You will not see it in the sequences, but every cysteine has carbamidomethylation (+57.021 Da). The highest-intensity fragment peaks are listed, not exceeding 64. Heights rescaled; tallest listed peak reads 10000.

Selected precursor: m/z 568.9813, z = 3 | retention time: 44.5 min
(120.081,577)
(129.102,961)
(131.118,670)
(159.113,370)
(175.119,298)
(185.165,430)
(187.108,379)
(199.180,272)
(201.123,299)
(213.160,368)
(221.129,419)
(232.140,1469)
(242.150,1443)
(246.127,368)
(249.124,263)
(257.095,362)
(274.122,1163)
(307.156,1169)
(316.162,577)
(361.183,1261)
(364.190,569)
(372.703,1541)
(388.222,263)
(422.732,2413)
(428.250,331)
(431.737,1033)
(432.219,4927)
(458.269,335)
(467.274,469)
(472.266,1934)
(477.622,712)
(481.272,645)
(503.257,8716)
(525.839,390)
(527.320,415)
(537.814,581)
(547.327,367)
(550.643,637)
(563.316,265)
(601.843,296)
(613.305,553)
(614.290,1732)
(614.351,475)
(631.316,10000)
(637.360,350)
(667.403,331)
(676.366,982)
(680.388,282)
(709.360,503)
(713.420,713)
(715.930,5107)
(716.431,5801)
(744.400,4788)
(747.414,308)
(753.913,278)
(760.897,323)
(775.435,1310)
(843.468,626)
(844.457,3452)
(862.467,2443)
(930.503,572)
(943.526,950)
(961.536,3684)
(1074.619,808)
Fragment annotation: y1 +R = 175.119; y2 +G = 232.140; y3 +E = 361.183; y4 +A = 432.219; y5 +A = 503.257; y6 +Q = 631.316; y6^2 = 316.162; y7 +L = 744.400; y7^2 = 372.703; y8 +V = 843.468; y9 +S = 930.503; b2 +TF = 249.124; b5 +KGL = 547.327; b6 +E = 676.366; b7 +V = 775.435; b7^2 = 388.222; b8 +S = 862.467; b8^2 = 431.737; b9 +V = 961.536; b9^2 = 481.272; b10 +L = 1074.619; b10^2 = 537.814; b11^2 +Q = 601.843; b12^2 +A = 637.360; y6-H2O = 613.305; y6-NH3 = 614.290; y6-H2O^2 = 307.156; y7-NH3^2 = 364.190; b8-H2O = 844.457; b8-H2O^2 = 422.732; b9-H2O = 943.526; b9-H2O^2 = 472.266; a2 = 221.129; internal VS-CO = 159.113; internal VL-CO = 185.165; internal VS = 187.108; internal VL = 213.160; internal LQ = 242.150; internal KGLE = 428.250; imm(F) = 120.081
Sequences that fit: {"TFKGLEVSVLQAAEGR": 0.99}
Molecular formula: C75H125N21O24
Precursor error: +0.8 ppm
Matched intensity: 75%
Bond coverage: 12 of 15
Measured neutral mass: 1703.922 Da
Stretches of unproven order: T1-F2, K3-L5

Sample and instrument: Sample conditions: run type: standard. Fragmentation was done with HCD. Sample: chemically synthesised peptides.